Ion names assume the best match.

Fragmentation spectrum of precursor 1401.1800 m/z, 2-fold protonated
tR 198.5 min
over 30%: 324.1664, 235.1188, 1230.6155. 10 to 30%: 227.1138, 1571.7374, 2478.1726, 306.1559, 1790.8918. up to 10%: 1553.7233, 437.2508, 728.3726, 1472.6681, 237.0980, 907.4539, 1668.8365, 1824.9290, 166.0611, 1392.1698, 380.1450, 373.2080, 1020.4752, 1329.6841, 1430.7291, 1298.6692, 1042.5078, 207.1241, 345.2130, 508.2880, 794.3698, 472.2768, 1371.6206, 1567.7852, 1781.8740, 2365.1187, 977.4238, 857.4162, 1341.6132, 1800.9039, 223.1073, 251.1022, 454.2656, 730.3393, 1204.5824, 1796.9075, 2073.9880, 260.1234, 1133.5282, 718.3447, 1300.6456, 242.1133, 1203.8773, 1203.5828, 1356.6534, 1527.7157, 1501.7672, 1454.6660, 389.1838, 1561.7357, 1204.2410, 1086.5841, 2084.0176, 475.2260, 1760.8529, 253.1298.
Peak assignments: 207.1241 int(PH-CO) | 227.1138 y2 | 235.1188 int(PH) | 242.1133 b3-H2O | 260.1234 b3 | 306.1559 y3-H2O | 324.1664 y3 | 345.2130 a4 | 373.2080 b4 | 437.2508 y4 | 454.2656 b5-H2O | 472.2768 b5 | 508.2880 y5 | 718.3447 b7 | 728.3726 y7 | 857.4162 y8 | 977.4238 b10 | 1020.4752 y9 | 1042.5078 y20++ | 1230.6155 y11 | 1329.6841 y12 | 1356.6534 b26++ | 1371.6206 b14 | 1392.1698 precursor-H2O++ | 1430.7291 y13 | 1454.6660 b15-H2O | 1472.6681 b15 | 1553.7233 b16-H2O | 1567.7852 y14 | 1571.7374 b16 | 1668.8365 y15 | 1781.8740 b18 | 1824.9290 y17 | 2073.9880 b20 | 2084.0176 y20 | 2365.1187 b23 | 2478.1726 b24
Candidate: TTGIVMDSGDGVTHTVPIYEGYALPHA - almost certain, 99%
Elemental formula: C124H189N31O41S; Precursor mass error: +2.7 ppm; Explained intensity: 78%; Bonds covered: 18 of 26; Measured neutral mass: 2800.345 Da; Stretches of unproven order: T1-G3, M6-D7, S8-D10, G11-V12, P17-I18, G21-Y22

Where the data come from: The sample was obtained from Homo sapiens. Sample details: material: cells. Dissociation method: HCD.